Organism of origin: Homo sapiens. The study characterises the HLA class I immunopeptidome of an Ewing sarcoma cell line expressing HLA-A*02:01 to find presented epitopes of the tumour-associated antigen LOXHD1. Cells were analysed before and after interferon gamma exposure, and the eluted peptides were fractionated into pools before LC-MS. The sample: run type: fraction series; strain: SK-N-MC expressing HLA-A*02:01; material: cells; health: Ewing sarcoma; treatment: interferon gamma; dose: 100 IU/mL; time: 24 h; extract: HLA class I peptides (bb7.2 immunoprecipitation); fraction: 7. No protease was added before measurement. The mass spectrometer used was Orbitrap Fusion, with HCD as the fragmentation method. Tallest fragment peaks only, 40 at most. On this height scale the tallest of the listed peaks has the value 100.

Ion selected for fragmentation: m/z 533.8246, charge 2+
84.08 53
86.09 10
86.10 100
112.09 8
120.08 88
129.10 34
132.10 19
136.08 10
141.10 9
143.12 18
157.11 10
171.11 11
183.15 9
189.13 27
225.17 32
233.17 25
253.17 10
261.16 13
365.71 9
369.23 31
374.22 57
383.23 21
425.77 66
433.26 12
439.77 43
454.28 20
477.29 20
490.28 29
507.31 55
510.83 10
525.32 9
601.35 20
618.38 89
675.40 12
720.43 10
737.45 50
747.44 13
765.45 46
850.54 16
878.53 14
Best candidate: RIYGKFLGL
Assignment confidence: confident, 99%
Other candidates: none
Mods: none | Formula: C52H83N13O11 | Monoisotopic mass: 1065.6335 Da | Error: +1.1 ppm | Matched intensity: 69% | Bonds covered: 6 of 8 | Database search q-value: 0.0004 | Precursor neutral mass: 1065.635 Da
Explained peaks:
84.08 53 immonium K-17
86.09 10 none
86.10 100 immonium L/I
112.09 8 immonium R-17
120.08 88 immonium F
129.10 34 none
132.10 19 y1
136.08 10 immonium Y
141.10 9 none
143.12 18 none
157.11 10 none
171.11 11 y2-18
183.15 9 none
189.13 27 y2
225.17 32 none
233.17 25 int FL-28
253.17 10 b2-17
261.16 13 int FL
365.71 9 none
369.23 31 none
374.22 57 b6-18^2+
383.23 21 b6^2+
425.77 66 none
433.26 12 b3
439.77 43 b7^2+
454.28 20 none
477.29 20 none
490.28 29 b4
507.31 55 none
510.83 10 none
525.32 9 p-17^2+
601.35 20 b5-17
618.38 89 b5
675.40 12 none
720.43 10 none
737.45 50 a6
747.44 13 b6-18
765.45 46 b6
850.54 16 a7
878.53 14 b7